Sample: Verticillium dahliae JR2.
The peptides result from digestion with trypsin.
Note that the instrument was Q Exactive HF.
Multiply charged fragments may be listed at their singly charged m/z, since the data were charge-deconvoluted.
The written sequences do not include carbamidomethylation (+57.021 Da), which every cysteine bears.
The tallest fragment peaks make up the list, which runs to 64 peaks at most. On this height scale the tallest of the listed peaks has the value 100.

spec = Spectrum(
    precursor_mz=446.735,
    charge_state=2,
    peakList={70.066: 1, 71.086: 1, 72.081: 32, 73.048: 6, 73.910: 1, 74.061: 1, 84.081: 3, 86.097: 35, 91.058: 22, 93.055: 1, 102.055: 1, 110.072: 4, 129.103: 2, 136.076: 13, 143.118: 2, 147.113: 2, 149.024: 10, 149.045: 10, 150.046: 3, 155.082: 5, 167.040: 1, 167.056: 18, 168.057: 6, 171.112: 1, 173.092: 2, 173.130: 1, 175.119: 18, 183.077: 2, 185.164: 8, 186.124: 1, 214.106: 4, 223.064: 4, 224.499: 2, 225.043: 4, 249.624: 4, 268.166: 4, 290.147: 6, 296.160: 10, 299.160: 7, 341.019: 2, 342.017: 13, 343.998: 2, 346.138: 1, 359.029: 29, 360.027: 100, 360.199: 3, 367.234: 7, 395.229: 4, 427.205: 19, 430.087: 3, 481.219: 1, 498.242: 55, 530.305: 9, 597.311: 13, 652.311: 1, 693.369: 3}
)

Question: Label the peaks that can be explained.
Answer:
imm V 72.081
imm L/I 86.097
imm H 110.072
internal-VA-28 143.118
a2 155.082
internal-VA 171.112
y1 175.119
b2 183.077
y4^2 249.624
a3 268.166
y2 290.147
b3 296.160
y5^2 299.160
a4 367.234
b4 395.229
y3 427.205
y4-17 481.219
y4 498.242
y5 597.311
y6-17 693.369

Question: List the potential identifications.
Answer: {"[Gln->pyro-Glu]-QALVAHDR": 0.99}

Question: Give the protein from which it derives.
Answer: 40S ribosomal protein S16 (BJF96_g1881, A0A2J8CCU4), residues 107 to 114.

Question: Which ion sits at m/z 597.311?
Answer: The m/z 597.311 peak is y5, meaning the last 5 residues (VAHDR), charge 1+.

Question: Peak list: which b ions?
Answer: b2, b3 and b4.

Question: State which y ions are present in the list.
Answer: y1, y2, y3, y4 and y5.